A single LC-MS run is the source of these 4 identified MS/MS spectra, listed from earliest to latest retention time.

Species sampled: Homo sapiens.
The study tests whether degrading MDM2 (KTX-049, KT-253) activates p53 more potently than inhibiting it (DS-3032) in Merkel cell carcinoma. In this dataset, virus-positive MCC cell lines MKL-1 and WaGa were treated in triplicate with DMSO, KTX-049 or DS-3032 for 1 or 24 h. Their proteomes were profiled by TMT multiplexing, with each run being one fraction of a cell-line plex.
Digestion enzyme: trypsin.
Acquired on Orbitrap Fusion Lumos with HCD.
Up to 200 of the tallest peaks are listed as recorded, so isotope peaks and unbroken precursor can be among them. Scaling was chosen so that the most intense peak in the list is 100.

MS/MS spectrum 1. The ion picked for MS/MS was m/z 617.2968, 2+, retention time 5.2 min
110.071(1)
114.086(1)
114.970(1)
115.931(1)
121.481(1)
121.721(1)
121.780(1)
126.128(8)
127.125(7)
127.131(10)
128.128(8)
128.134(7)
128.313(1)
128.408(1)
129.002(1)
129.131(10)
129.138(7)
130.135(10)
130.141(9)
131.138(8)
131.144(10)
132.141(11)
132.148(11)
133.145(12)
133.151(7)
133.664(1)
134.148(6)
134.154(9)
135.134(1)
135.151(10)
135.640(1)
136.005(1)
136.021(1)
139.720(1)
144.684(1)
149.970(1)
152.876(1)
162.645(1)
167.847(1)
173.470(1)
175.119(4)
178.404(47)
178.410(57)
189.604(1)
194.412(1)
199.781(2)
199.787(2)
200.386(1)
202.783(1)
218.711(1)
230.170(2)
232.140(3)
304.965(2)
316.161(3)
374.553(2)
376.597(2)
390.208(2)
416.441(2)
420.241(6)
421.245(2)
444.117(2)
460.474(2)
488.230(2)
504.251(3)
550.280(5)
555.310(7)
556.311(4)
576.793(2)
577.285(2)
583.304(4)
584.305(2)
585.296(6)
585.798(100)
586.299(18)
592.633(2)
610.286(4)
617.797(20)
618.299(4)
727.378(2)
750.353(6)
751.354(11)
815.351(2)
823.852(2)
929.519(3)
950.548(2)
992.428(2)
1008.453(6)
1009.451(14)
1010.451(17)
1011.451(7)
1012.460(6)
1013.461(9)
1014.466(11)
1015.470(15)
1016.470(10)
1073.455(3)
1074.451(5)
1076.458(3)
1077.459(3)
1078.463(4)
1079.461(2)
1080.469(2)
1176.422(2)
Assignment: [+304.2071]-DYM[+15.9949]NGTGR (0.90)
Formula: C44[13C]7H81N13[15N]2O18S
Mass error: +0.8 ppm
Share of listed intensity explained: 32%
Fragment matches: reporter (126.128) | reporter (127.125) | reporter (127.131) | reporter (128.128) | reporter (128.134) | reporter (129.131) | reporter (129.138) | reporter (130.135) | reporter (130.141) | reporter (131.138) | reporter (131.144) | reporter (132.141) | reporter (132.148) | reporter (133.145) | reporter (133.151) | reporter (134.148) | reporter (134.154) | reporter (135.151) | y1 (175.119) | y2 (232.140) | y3-NH3 (316.161) | y4 (390.208) | b1 (420.241) | b1 M+1 (421.245) | y5 (504.251) | a2 (555.310) | a2 M+1 (556.311) | b2 (583.304) | b2 M+1 (584.305) | prec-CH4SO++ (585.296) | y7-CH4SO (750.353)

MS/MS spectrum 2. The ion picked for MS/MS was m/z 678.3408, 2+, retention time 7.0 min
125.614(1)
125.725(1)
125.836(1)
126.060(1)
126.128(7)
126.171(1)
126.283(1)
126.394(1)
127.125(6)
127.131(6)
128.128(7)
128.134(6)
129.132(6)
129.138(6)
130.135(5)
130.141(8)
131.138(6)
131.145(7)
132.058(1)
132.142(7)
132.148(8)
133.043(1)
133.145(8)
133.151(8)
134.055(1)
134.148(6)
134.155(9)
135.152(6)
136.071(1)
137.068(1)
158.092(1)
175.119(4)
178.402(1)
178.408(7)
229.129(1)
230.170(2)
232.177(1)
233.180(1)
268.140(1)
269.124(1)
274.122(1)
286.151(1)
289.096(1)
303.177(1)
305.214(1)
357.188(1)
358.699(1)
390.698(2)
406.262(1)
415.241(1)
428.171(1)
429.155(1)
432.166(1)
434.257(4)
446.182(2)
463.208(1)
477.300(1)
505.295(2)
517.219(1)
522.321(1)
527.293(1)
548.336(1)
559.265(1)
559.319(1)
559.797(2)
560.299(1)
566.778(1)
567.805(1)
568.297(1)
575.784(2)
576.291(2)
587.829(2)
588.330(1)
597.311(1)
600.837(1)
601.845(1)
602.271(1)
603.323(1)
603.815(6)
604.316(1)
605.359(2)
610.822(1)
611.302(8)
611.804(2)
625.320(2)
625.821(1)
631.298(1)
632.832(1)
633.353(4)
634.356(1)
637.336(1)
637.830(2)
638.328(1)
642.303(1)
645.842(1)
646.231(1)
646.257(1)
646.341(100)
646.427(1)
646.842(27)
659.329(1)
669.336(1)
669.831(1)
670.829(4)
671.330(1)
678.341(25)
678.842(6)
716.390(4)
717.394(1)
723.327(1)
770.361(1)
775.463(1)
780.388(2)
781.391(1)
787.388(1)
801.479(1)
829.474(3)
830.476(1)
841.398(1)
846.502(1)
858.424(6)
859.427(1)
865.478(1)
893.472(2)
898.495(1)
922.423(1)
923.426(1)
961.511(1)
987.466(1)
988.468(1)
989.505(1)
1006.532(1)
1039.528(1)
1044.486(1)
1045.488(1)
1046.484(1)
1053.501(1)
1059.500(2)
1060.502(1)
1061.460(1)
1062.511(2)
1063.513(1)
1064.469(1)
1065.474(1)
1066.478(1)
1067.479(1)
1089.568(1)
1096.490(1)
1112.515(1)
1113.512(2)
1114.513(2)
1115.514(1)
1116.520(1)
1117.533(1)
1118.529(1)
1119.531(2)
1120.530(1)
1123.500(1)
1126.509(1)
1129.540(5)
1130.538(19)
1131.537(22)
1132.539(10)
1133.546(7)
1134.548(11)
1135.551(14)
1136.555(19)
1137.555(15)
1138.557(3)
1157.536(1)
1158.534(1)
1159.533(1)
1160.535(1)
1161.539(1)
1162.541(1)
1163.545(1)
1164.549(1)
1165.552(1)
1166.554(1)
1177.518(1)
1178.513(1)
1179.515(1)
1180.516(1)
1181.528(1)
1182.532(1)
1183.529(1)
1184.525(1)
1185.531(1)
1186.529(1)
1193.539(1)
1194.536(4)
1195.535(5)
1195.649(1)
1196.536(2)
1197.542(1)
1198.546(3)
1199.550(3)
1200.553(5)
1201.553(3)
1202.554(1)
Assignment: [+304.2071]-EAQM[+15.9949]LC[+57.0215]QR (0.90)
Formula: C48[13C]7H95N15[15N]2O18S2
Mass error: +0.9 ppm
Share of listed intensity explained: 56%
Fragment matches: reporter (126.128) | reporter (127.125) | reporter (127.131) | reporter (128.128) | reporter (128.134) | reporter (129.132) | reporter (129.138) | reporter (130.135) | reporter (130.141) | reporter (131.138) | reporter (131.145) | reporter (132.142) | reporter (132.148) | C(cam) immonium (133.043) | reporter (133.145) | reporter (133.151) | reporter (134.148) | reporter (134.155) | reporter (135.152) | y1-NH3 (158.092) | y1 (175.119) | y2-NH3 (286.151) | y2 (303.177) | intact tag (305.214) | a1 (406.262) | b1 (434.257) | y3-NH3 (446.182) | y3 (463.208) | a2 (477.300) | b2 (505.295) | y4-NH3 (559.265) | a3 (605.359) | b3 (633.353) | b3 M+1 (634.356) | prec-CH4SO++ (646.341) | prec-CH4SO++ M+1 (646.842) | y5-CH4SO (659.329) | prec-H2O++ (669.336) | prec++ (678.341) | prec++ M+1 (678.842) | b4-CH4SO (716.390) | b4-CH4SO M+1 (717.394) | y5 (723.327) | b4 (780.388) | b4 M+1 (781.391) | y6-CH4SO (787.388) | b5-CH4SO (829.474) | b5-CH4SO M+1 (830.476) | y7-CH4SO (858.424) | y7-CH4SO M+1 (859.427) | a5 (865.478) | b5 (893.472) | y7 (922.423) | y7 M+1 (923.426) | b6-CH4SO (989.505) | b6 (1053.501)

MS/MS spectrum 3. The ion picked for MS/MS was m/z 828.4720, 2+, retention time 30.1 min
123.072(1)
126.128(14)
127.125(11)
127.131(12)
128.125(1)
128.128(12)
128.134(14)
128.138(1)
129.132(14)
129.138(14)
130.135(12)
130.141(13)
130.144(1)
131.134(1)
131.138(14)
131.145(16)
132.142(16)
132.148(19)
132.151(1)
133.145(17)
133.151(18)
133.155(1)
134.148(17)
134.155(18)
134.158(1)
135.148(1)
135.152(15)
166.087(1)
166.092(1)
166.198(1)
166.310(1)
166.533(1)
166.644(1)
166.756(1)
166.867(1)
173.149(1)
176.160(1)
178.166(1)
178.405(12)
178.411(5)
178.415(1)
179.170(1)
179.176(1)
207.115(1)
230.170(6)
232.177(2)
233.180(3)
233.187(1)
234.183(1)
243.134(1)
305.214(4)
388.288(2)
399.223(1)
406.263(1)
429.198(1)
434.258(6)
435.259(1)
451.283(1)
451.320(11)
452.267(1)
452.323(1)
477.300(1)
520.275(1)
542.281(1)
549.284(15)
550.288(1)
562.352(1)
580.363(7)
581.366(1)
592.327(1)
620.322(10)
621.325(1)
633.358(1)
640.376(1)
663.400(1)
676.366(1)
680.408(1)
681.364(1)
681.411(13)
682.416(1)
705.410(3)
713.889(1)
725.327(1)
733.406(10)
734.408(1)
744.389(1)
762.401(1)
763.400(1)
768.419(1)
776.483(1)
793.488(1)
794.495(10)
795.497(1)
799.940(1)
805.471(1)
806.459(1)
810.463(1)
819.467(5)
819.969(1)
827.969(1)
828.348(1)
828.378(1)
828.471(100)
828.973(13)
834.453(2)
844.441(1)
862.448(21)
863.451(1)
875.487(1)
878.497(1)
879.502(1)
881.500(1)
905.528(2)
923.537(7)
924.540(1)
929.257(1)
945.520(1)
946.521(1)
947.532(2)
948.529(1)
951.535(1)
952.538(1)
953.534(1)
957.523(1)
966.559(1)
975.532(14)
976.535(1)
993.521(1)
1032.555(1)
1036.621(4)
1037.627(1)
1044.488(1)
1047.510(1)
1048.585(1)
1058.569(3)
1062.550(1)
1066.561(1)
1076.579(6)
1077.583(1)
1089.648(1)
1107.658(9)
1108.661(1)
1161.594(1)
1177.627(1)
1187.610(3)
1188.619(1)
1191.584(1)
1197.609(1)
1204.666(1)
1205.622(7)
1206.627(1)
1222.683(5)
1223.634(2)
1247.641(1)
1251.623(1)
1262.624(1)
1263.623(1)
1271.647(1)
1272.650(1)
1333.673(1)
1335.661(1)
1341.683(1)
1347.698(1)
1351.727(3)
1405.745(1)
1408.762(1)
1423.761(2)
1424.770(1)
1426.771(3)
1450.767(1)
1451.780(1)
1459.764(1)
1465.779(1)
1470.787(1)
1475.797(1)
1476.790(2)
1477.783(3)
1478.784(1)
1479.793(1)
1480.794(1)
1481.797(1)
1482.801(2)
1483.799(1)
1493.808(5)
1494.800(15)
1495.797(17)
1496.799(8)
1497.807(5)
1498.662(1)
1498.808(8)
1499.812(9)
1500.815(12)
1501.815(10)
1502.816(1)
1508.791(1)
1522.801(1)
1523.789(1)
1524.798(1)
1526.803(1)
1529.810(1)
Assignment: [+304.2071]-EDALELTEK[+304.2071] (0.99)
Formula: C60[13C]14H124N12[15N]4O25
Mass error: +1.2 ppm
Share of listed intensity explained: 77%
Fragment matches: reporter (126.128) | reporter (127.125) | reporter (127.131) | reporter (128.125) | reporter (128.128) | reporter (128.134) | reporter (128.138) | reporter (129.132) | reporter (129.138) | reporter (130.135) | reporter (130.141) | reporter (130.144) | reporter (131.134) | reporter (131.138) | reporter (131.145) | reporter (132.142) | reporter (132.148) | reporter (132.151) | reporter (133.145) | reporter (133.151) | reporter (133.155) | reporter (134.148) | reporter (134.155) | reporter (134.158) | reporter (135.148) | reporter (135.152) | internal LE (243.134) | intact tag (305.214) | a1 (406.263) | internal DALE (429.198) | b1 (434.258) | b1 M+1 (435.259) | y1 (451.320) | y1 M+1 (452.323) | b2 (549.284) | b2 M+1 (550.288) | y2-H2O (562.352) | y2 (580.363) | y2 M+1 (581.366) | a3 (592.327) | b3 (620.322) | b3 M+1 (621.325) | y3-H2O (663.400) | y3 (681.411) | y3 M+1 (682.416) | a4 (705.410) | b4 (733.406) | b4 M+1 (734.408) | y4-H2O (776.483) | y4 (794.495) | y4 M+1 (795.497) | prec-H2O++ (819.467) | prec-H2O++ M+1 (819.969) | prec++ (828.471) | prec++ M+1 (828.973) | a5 (834.453) | b5-H2O (844.441) | b5 (862.448) | b5 M+1 (863.451) | y5-H2O (905.528) | y5 (923.537) | y5 M+1 (924.540) | a6 (947.532) | a6 M+1 (948.529) | b6-H2O (957.523) | b6 (975.532) | b6 M+1 (976.535) | y6 (1036.621) | y6 M+1 (1037.627) | a7 (1048.585) | b7-H2O (1058.569) | b7 (1076.579) | b7 M+1 (1077.583) | y7-H2O (1089.648) | y7 (1107.658) | y7 M+1 (1108.661) | a8 (1177.627) | b8-H2O (1187.610) | b8-H2O M+1 (1188.619) | y8-H2O (1204.666) | b8 (1205.622) | b8 M+1 (1206.627) | y8 (1222.683)

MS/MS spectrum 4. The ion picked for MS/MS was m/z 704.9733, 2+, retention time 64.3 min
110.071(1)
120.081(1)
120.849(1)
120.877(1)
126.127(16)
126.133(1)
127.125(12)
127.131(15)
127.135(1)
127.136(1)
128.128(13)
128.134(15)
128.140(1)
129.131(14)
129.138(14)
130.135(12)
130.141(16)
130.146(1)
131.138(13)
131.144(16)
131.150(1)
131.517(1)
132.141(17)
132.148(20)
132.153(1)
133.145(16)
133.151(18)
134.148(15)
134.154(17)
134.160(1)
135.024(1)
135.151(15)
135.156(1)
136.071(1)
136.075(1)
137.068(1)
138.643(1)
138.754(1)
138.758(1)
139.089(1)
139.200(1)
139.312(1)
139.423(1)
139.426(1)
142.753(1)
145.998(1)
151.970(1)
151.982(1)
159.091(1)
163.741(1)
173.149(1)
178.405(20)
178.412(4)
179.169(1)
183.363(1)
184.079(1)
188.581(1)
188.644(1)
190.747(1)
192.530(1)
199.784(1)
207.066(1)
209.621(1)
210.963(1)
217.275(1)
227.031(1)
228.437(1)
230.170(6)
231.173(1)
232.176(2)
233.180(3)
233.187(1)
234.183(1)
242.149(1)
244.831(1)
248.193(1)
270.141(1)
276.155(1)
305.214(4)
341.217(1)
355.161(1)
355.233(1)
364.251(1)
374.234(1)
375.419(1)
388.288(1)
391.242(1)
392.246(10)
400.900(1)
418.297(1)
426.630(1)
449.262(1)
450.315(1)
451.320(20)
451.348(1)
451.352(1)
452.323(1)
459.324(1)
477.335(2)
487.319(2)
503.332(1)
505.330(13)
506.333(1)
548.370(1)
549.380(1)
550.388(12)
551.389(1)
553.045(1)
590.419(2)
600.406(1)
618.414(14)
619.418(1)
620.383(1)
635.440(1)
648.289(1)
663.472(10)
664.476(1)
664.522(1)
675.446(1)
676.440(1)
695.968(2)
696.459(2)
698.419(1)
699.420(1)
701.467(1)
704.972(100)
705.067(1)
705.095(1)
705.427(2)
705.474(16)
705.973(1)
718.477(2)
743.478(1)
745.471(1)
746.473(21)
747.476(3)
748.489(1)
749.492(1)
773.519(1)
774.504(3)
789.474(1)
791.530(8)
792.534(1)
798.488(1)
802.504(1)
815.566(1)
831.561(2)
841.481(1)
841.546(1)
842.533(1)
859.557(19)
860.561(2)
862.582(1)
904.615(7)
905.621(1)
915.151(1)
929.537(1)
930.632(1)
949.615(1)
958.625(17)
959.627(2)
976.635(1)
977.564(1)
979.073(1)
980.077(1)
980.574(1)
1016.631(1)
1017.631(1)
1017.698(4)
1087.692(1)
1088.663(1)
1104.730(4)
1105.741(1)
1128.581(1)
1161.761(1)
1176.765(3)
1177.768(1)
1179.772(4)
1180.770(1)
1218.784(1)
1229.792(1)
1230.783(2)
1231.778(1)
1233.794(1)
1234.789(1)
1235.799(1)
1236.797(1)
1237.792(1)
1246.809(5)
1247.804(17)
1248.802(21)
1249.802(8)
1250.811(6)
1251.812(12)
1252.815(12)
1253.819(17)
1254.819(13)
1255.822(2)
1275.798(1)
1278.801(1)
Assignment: [+304.2071]-SLLQLVK[+304.2071] (0.85) or [+304.2071]-SILQLVK[+304.2071] (0.10)
These differ only by I and L, which have the same mass.
Formula: C53[13C]14H119N11[15N]4O16
Mass error: +0.7 ppm
Share of listed intensity explained: 71%
Fragment matches for the first candidate: reporter (126.127) | reporter (126.133) | reporter (127.125) | reporter (127.131) | reporter (127.135) | reporter (127.136) | reporter (128.128) | reporter (128.134) | reporter (128.140) | reporter (129.131) | reporter (129.138) | reporter (130.135) | reporter (130.141) | reporter (130.146) | reporter (131.138) | reporter (131.144) | reporter (131.150) | reporter (132.141) | reporter (132.148) | reporter (132.153) | reporter (133.145) | reporter (133.151) | reporter (134.148) | reporter (134.154) | reporter (134.160) | reporter (135.151) | reporter (135.156) | internal LQ (242.149) | intact tag (305.214) | internal QLV (341.217) | internal LLQ (355.233) | a1 (364.251) | b1 (392.246) | y1 (451.320) | y1 M+1 (452.323) | a2 (477.335) | b2-H2O (487.319) | b2 (505.330) | b2 M+1 (506.333) | y2 (550.388) | y2 M+1 (551.389) | a3 (590.419) | b3-H2O (600.406) | b3 (618.414) | b3 M+1 (619.418) | y3 (663.472) | y3 M+1 (664.476) | prec-H2O++ (695.968) | prec-NH3++ (696.459) | prec++ (704.972) | a4 (718.477) | b4 (746.473) | b4 M+1 (747.476) | y4-H2O (773.519) | y4-NH3 (774.504) | y4 (791.530) | y4 M+1 (792.534) | a5 (831.561) | b5-H2O (841.546) | b5-NH3 (842.533) | b5 (859.557) | b5 M+1 (860.561) | y5 (904.615) | y5 M+1 (905.621) | a6 (930.632) | b6 (958.625) | b6 M+1 (959.627) | y6 (1017.698)